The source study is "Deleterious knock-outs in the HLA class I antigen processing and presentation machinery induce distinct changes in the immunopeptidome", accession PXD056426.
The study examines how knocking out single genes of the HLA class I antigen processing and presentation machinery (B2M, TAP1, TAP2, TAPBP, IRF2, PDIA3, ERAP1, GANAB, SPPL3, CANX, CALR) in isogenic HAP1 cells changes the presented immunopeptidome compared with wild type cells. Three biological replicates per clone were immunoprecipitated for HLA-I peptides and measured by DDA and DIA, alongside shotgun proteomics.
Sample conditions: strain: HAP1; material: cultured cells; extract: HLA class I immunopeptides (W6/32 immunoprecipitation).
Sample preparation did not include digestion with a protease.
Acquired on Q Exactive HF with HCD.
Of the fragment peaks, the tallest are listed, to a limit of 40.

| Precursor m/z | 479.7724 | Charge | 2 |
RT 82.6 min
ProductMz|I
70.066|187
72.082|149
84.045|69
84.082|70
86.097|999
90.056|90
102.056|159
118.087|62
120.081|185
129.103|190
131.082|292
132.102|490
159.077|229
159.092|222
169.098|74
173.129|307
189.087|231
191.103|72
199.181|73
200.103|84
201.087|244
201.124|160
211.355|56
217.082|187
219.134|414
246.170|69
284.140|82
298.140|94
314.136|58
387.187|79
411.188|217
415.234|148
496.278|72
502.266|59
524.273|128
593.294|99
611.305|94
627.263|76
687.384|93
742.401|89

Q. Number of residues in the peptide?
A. It has 9 residues.

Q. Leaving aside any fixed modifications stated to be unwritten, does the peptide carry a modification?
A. No modifications to list.

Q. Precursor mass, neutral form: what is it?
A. 957.530 Da. Working: subtract the proton mass 1.00728 from the m/z, then multiply by 2.

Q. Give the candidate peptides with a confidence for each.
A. SALGKSPWL
P(correct): 99%

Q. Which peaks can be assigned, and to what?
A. 86.097 (immonium L/I); 132.102 (y(1)+); 131.082 (a(2)+); 159.077 (b(2)+); 159.092 (immonium W); 70.066 (immonium P); 415.234 (y(3)+); 687.384 (y(6)+); 284.140 (PW internal); 84.082 (immonium K-NH3); 502.266 (y(4)+)
Apparently also in the isolation window: SEPPSEISL (2+), giving 217.082 (b(2)+); 219.134 (y(2)+); 314.136 (b(3)+); 411.188 (b(4)+); 627.263 (b(6)+); 742.401 (y(7)+)